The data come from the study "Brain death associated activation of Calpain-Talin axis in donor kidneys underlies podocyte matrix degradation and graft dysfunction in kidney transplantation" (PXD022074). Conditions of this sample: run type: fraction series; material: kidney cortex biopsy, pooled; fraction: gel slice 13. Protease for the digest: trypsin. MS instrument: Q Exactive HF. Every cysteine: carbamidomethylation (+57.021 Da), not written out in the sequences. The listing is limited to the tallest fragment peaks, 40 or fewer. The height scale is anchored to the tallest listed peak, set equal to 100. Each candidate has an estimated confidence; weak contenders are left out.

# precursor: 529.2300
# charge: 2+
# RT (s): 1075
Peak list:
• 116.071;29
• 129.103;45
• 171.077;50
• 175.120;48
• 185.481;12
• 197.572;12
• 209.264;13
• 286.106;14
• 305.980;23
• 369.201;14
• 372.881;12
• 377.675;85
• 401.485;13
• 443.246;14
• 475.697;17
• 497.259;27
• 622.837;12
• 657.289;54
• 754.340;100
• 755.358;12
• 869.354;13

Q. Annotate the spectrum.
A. 175.12 (y1 +R); 369.20 (y3 +GH); 497.26 (y4 +Q); 657.29 (y5 +C); 754.34 (y6 +P); 377.68 (y6 2+); 171.08 (b2-H2O); 286.11 (b3-H2O)

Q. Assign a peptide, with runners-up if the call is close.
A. STDPCQGHR
Confidence: 99%

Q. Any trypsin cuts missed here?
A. None.

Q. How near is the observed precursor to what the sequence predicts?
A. Theoretical m/z = 529.2276, thus error = +4.5 ppm.